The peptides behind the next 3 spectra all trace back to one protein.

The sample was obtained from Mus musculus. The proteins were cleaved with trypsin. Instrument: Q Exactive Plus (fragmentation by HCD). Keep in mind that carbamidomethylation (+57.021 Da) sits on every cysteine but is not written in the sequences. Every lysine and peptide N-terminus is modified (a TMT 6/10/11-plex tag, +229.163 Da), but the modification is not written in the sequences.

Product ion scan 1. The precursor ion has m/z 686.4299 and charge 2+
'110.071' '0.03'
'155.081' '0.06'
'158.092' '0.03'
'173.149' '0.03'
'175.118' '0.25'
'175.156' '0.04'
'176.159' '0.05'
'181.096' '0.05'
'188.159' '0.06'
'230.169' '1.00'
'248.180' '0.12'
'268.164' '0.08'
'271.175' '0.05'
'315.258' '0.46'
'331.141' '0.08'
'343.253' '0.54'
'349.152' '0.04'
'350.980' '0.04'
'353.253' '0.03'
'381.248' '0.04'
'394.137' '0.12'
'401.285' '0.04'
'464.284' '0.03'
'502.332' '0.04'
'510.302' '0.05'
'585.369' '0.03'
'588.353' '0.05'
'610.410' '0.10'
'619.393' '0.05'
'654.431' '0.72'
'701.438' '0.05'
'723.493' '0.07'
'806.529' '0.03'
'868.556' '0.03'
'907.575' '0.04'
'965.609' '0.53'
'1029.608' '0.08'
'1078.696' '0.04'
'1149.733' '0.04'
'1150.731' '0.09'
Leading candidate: LPGLLM(ox)TIIR, probability 0.99
Fragment assignments: y1-NH3 158.09, y1 175.12, tag ion 230.17, int(PGL) 268.16, y2-NH3 271.18, a1 315.26, b1 343.25, int(PGLL) 381.25, y3 401.29, y4 502.33, y5-CH4SO 585.37, b4 610.41, prec-CH4SO^2 654.43, b5 723.49, b6-CH4SO 806.53, y8-CH4SO 868.56, b7-CH4SO 907.58, y9-CH4SO 965.61, y9 1029.61

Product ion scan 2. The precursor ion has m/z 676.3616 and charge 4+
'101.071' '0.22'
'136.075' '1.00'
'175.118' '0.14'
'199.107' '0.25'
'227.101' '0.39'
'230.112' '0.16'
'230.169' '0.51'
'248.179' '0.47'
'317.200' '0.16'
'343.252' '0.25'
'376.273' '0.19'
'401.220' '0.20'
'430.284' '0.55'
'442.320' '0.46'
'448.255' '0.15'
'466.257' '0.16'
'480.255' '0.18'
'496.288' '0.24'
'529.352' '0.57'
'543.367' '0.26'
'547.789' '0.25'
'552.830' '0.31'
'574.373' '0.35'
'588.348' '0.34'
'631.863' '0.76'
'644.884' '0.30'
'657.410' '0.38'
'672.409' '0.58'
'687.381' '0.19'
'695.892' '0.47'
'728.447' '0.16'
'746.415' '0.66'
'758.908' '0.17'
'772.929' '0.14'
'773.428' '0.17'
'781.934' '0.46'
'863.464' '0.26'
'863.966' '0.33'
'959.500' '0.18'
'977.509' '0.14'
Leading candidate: LVTEM(ox)GTYATQSALSSSRPTK, probability 0.99
Fragment assignments: imm(Q) 101.07, imm(Y) 136.08, int(PT) 199.11, int(TQ) 230.11, tag ion 230.17, b1 343.25, y1 376.27, b2 442.32, y7^2 496.29, b3 543.37, y8^2 552.83, y3 574.37, y9^2 588.35, y10^2 631.86, b4 672.41, y11-NH3^2 687.38, y11^2 695.89, y12^2 746.42, y13-H2O^2 772.93, y13-NH3^2 773.43, y13^2 781.93, y14^2 863.46, y14^2 iso1 863.97, b7-H2O 959.50, b7 977.51

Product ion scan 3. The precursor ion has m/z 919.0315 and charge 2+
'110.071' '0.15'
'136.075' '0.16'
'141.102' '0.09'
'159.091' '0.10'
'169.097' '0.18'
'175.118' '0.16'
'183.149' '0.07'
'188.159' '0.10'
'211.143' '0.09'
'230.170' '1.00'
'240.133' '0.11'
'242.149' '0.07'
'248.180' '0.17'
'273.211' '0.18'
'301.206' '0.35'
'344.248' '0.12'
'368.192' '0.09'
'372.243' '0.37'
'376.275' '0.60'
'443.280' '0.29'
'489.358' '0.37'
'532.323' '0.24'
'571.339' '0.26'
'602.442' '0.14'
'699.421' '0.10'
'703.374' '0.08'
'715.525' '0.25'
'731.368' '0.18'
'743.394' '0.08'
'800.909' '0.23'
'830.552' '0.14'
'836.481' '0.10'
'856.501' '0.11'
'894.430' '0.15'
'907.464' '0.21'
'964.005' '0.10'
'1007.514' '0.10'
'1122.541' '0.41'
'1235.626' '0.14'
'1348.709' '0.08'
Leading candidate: AAAQCYIDLIIK, probability 0.99
Fragment assignments: imm(Y) 136.08, tag ion 230.17, a1 273.21, b1 301.21, a2 344.25, b2 372.24, y1 376.28, b3 443.28, y2 489.36, b4 571.34, y3 602.44, a5 703.37, y4 715.53, b5 731.37, y5 830.55, b6 894.43, b7 1007.51, b8 1122.54, b9 1235.63, b10 1348.71

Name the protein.
Coatomer subunit beta (Copb1, Q9JIF7).

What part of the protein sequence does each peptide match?
LPGLLMTIIR (55-64), AAAQCYIDLIIK (280-291), LVTEMGTYATQSALSSSRPTK (514-534).

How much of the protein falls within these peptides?
43/953 residues (5%).